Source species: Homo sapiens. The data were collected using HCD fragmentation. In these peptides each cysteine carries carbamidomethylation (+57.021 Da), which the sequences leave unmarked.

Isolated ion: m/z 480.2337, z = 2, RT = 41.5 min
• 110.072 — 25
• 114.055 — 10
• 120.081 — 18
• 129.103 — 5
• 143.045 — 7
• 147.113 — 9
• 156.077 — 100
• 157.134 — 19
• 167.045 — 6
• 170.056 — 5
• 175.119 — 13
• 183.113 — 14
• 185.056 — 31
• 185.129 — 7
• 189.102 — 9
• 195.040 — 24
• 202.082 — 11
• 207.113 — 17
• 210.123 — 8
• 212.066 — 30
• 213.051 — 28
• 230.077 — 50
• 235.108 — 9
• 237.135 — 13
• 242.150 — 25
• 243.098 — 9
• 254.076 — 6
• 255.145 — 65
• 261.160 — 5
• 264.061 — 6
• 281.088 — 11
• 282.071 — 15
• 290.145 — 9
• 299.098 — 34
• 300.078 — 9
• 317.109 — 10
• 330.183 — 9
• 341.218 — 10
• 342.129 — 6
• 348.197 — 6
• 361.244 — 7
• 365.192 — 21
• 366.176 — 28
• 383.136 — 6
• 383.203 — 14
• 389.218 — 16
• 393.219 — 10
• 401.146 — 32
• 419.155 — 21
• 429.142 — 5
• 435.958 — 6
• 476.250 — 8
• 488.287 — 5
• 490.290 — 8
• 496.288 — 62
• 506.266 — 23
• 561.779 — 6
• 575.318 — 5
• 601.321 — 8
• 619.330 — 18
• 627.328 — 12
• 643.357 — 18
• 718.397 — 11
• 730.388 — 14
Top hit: DNSFLQVH
Reliability: almost certain
Modifications: none; Calculated mass: 958.4508 Da; Precursor error: +2.1 ppm; Protein's organism: Homo sapiens; Observed mass: 958.453 Da; Residues the ladder does not order: D1-N2
Peak identities: imm H at 110.072, imm F at 120.081, y1 at 156.077, a2 at 202.082, internal-SF-CO at 207.113, b2-H2O at 212.066, b2-NH3 at 213.051, b2 at 230.077, internal-SF at 235.108, y2-H2O at 237.135, internal-LQ at 242.150, y2 at 255.145, internal-FL at 261.160, b3-H2O at 299.098, b3 at 317.109, internal-LQV at 341.218, y3-H2O at 365.192, y3-NH3 at 366.176, y3 at 383.203, internal-FLQ at 389.218, internal-SFLQ at 476.250, internal-FLQV at 488.287, y4 at 496.288, y5 at 643.357, y6 at 730.388